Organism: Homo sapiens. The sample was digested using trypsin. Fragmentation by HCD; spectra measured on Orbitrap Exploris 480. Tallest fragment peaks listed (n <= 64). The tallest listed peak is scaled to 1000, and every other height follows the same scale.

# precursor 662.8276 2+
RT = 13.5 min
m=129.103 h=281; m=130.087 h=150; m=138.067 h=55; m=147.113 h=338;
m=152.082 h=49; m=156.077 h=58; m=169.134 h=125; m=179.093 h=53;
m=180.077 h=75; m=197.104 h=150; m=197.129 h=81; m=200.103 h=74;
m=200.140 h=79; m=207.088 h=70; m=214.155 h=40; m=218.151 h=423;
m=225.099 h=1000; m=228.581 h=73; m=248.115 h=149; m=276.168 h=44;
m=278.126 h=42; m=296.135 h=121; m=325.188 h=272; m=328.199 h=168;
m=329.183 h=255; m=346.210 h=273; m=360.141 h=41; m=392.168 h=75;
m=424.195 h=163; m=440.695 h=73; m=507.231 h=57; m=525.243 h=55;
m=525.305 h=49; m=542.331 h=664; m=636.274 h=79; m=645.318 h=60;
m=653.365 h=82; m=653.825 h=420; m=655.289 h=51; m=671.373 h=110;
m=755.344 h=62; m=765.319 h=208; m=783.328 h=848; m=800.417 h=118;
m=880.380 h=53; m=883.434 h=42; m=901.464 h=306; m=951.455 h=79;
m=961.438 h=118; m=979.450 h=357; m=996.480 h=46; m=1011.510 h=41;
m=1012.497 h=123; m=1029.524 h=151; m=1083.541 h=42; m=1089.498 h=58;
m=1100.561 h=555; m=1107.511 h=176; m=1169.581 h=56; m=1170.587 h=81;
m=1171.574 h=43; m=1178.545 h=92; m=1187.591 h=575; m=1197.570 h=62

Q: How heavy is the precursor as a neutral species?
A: Neutral mass = 2 × (m/z − 1.00728) = 1323.641 Da.

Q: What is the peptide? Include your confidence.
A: HSAQTEEPVQAK
Estimated probability: 99%
Lower-ranked matches: nothing close

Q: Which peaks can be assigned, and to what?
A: {"y1-H2O": 129.10, "y1-NH3": 130.09, "y1": 147.11, "internal PV-CO": 169.13, "a2": 197.10, "internal PV": 197.13, "internal AQ": 200.10, "y2-H2O": 200.14, "b2-H2O": 207.09, "y2": 218.15, "b2": 225.10, "b3-H2O": 278.13, "b3": 296.14, "internal PVQ": 325.19, "y3-H2O": 328.20, "y3-NH3": 329.18, "y3": 346.21, "internal TEE": 360.14, "b7(2+)": 392.17, "b4": 424.20, "b8(2+)": 440.70, "b5-H2O": 507.23, "b5": 525.24, "y5-NH3": 525.31, "y5": 542.33, "b6-H2O": 636.27, "y6-H2O": 653.37, "precursor-H2O(2+)": 653.83, "y6": 671.37, "b7-H2O": 765.32, "b7": 783.33, "y7": 800.42, "b8": 880.38, "y8": 901.46, "a9": 951.46, "b9-H2O": 961.44, "b9": 979.45, "y9-H2O": 1011.51, "y9-NH3": 1012.50, "y9": 1029.52, "y10-NH3": 1083.54, "b10-H2O": 1089.50, "y10": 1100.56, "b10": 1107.51, "y11-H2O": 1169.58, "b11": 1178.55, "y11": 1187.59}

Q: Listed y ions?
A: y1, y2, y3, y5, y6, y7, y8, y9, y10 and y11.

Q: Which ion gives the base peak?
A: The ion b2 accounts for m/z 225.099: the first 2 residues (HS), charge 1+.